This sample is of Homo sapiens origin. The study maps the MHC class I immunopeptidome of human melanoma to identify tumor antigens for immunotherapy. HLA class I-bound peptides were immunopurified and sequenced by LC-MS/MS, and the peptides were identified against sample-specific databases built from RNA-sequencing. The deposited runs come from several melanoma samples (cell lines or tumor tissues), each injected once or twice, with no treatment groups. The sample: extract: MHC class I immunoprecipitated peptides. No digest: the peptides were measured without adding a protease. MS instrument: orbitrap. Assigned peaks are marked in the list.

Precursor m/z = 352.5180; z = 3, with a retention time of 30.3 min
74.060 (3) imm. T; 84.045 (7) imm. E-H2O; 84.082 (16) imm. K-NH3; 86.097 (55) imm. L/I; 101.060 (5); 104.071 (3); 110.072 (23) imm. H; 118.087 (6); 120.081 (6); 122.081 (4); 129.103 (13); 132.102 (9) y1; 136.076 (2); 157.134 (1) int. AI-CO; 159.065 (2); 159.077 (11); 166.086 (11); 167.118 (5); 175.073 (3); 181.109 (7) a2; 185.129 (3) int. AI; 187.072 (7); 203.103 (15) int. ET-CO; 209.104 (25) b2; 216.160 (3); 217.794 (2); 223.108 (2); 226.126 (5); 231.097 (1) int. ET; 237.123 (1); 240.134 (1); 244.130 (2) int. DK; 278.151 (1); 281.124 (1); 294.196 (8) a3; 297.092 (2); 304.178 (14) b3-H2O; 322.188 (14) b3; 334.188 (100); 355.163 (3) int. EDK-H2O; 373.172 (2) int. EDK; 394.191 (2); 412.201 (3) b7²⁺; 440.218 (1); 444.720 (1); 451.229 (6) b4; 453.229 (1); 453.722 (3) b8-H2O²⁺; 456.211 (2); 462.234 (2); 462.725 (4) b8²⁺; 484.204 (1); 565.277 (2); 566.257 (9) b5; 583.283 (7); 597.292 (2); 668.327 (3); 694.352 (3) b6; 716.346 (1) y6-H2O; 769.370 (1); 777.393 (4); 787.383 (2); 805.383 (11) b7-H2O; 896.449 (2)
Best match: HAIEDKETI
ID confidence: 99%
Other possibilities: none
PTMs: none
Elemental formula: C45H74N12O17
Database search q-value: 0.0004
From protein: Scaffold attachment factor B1 (SAFB, Q15424)
Location: 181-189
Protein's organism: Homo sapiens
Precursor neutral mass: 1054.532 Da